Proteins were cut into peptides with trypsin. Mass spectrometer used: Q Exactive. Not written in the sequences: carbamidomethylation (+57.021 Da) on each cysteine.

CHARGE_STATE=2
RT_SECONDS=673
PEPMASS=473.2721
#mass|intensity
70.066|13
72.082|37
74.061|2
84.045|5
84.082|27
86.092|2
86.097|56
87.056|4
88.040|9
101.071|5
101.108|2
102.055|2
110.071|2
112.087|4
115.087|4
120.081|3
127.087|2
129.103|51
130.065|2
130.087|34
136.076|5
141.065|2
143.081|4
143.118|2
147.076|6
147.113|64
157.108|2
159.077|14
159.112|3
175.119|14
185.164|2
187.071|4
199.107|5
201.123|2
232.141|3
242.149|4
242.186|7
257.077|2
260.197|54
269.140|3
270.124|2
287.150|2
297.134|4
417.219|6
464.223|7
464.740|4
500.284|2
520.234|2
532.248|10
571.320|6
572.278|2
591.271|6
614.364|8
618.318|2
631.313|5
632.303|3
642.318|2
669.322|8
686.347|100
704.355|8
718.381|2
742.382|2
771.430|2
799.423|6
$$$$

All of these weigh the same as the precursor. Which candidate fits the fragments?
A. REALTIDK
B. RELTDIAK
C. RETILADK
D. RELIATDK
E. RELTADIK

The peptide is RELTADIK (E). A count of matched b and y ions gives 3 for A, 3 for B, 3 for C, 2 for D and 5 for E.

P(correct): 0.98
Matched peaks: imm T at 74.061; imm E-H2O at 84.045; imm K-NH3 at 84.082; imm L/I at 86.097; imm D at 88.040; imm K at 101.108; imm E at 102.055; imm R-NH3 at 112.087; y1-H2O at 129.103; y1-NH3 at 130.087; y1 at 147.113; internal-AD-CO at 159.077; internal-AD at 187.071; y2-H2O at 242.186; y2 at 260.197; b4 at 500.284; b5 at 571.320; b6-NH3 at 669.322; b6 at 686.347; y7-H2O at 771.430